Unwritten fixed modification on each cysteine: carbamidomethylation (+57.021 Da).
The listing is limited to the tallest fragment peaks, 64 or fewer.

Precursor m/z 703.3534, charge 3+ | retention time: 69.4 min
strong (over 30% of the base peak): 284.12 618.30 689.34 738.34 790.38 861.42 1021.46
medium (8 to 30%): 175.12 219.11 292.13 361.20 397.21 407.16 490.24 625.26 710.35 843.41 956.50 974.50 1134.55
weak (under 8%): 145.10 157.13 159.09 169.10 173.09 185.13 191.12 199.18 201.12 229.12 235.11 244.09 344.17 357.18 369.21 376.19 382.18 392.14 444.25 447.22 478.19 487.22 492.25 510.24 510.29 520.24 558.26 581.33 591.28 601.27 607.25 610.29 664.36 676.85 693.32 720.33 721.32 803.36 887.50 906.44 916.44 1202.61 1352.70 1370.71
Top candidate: FAYQDIPADLLATAQEWR
Probability: 0.99
Chemical formula: C97H142N24O29
Calculated mass: 2107.0375 Da
Mass error: +0.4 ppm
Matched intensity: 91%
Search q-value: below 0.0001
Organism: Cupriavidus necator
Stretches of unproven order: F1-A2, P7-A8
Explained peaks: 175.12 [y1]; 361.20 [y2]; 490.24 [y3]; 618.30 [y4]; 689.34 [y5]; 790.38 [y6]; 861.42 [y7]; 974.50 [y8]; 1202.61 [y10]; 1370.71 [y12]; 219.11 [b2]; 382.18 [b3]; 510.24 [b4]; 625.26 [b5]; 738.34 [b6]; 906.44 [b8]; 1021.46 [b9]; 1134.55 [b10]; 344.17 [y2-NH3]; 601.27 [y4-NH3]; 843.41 [y7-H2O]; 956.50 [y8-H2O]; 1352.70 [y12-H2O]; 676.85 [y12-H2O²⁺]; 607.25 [b5-H2O]; 720.33 [b6-H2O]; 721.32 [b6-NH3]; 191.12 [a2]; 710.35 [a6]; 145.10 [int(AT-CO)]; 157.13 [int(LA-CO)]; 169.10 [int(PA)]; 173.09 [int(AT)]; 185.13 [int(LA)]; 201.12 [int(DI-CO)]; 229.12 [int(DI)]; 235.11 [int(AY)]; 244.09 [int(QD)]; 284.12 [int(PAD)]; 292.13 [int(YQ)]; 357.18 [int(QDI)]; 397.21 [int(DIPA)]; 407.16 [int(YQD)]; 478.19 [int(AYQD)]; 510.29 [int(PADLL)]; 520.24 [int(YQDI)]; 581.33 [int(PADLLA)]; 159.09 [immonium W]

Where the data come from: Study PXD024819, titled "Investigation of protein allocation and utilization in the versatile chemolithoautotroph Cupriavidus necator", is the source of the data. Taxon: Cupriavidus necator H16. Sample details: strain: H16 (DSM 428); genome: GCA_000009285.2; material: whole cells; setting: chemostat steady state; medium: minimal medium, ammonium limitation (fructose carbon source); dilution rate: 0.20 per hour. The digest was prepared with trypsin. Peptides were fragmented with HCD and the spectra were recorded on Q Exactive HF.